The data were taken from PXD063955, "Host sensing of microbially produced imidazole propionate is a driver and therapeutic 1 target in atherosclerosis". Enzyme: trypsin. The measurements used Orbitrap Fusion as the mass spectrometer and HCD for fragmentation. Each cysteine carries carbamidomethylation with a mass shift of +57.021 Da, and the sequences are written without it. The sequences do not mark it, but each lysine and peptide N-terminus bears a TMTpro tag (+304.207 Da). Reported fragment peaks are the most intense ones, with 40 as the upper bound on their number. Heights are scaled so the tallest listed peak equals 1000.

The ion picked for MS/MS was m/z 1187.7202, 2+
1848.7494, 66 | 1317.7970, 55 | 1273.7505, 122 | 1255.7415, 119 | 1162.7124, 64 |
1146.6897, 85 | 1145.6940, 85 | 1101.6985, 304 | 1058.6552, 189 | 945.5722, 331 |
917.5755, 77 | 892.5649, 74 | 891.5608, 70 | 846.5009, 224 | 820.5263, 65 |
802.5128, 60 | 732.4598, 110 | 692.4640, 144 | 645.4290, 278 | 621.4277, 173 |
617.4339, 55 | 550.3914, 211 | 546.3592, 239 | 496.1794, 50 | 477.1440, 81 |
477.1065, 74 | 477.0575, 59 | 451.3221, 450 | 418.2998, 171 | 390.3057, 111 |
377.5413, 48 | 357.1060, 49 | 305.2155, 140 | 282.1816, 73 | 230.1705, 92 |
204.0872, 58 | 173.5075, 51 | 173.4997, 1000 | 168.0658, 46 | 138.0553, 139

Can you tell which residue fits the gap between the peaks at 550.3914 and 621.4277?
The gap amounts to 71.0363; the matching residue is alanine (A) at residue mass 71.0371.

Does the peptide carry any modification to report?
No modification to report.

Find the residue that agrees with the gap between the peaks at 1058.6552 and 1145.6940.
They sit 87.0388 apart, and that matches serine (S) (residue mass 87.0320).

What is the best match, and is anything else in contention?
LQVSNVLSQPLAQAAVK (confidence 0.99)

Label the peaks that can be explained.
{"282.1816": "int(PLA)", "305.2155": "tag ion", "390.3057": "a1", "418.2998": "b1", "451.3221": "y1", "546.3592": "b2", "550.3914": "y2", "617.4339": "a3", "621.4277": "y3", "645.4290": "b3", "692.4640": "y4", "732.4598": "b4", "820.5263": "y5", "846.5009": "b5", "891.5608": "y6", "892.5649": "y6 iso1", "917.5755": "a6", "945.5722": "b6", "1058.6552": "b7", "1101.6985": "y8", "1145.6940": "b8", "1146.6897": "b8 iso1", "1255.7415": "b9-H2O", "1273.7505": "b9"}

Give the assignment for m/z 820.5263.
At m/z 820.5263 the ion is y5, which denotes the last 5 residues (QAAVK), charge 1+.

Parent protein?
Dolichyl-diphosphooligosaccharide--protein glycosyltransferase subunit 2 (Rpn2, Q9DBG6), residues 290 to 306.